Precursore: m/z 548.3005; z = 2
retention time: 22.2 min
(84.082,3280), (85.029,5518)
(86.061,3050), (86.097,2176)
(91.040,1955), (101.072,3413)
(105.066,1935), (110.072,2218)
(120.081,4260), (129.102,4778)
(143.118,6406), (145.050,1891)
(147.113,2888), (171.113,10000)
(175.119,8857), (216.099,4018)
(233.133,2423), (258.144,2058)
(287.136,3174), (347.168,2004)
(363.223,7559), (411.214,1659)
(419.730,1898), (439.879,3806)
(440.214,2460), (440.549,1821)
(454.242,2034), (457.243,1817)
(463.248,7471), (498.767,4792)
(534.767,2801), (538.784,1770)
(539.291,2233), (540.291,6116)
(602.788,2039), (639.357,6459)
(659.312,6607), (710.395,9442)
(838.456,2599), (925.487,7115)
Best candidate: VASQAVEHVR
Est. probability: 99%
PTMs: none | Theoretical neutral mass: 1094.5833 Da | Error: +2.9 ppm | Matched intensity: 61% | Bond coverage: 7 of 9 | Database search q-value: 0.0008 | Precursor neutral mass: 1094.586 Da
Annotated peaks: b2 at 171.113, y6 at 710.395, y1 at 175.119, y8(2+) at 463.248, y8 at 925.487, y5 at 639.357, a2 at 143.118, y4 at 540.291, y9(2+) at 498.767, int. SQ at 216.099, immonium Q at 101.072, int. ASQ at 287.136, y7 at 838.456, b5-NH3 at 440.214, precursor-H2O(2+) at 539.291, immonium H at 110.072, b3 at 258.144, y8-H2O(2+) at 454.242, y7(2+) at 419.730, b5 at 457.243, y7-NH3(2+) at 411.214

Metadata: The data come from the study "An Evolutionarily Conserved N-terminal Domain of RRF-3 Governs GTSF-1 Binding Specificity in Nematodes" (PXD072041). Species in the dataset: Caenorhabditis briggsae and Pristionchus pacificus. The digesting enzyme was trypsin. Spectra were acquired by HCD fragmentation; the instrument was Q Exactive Plus.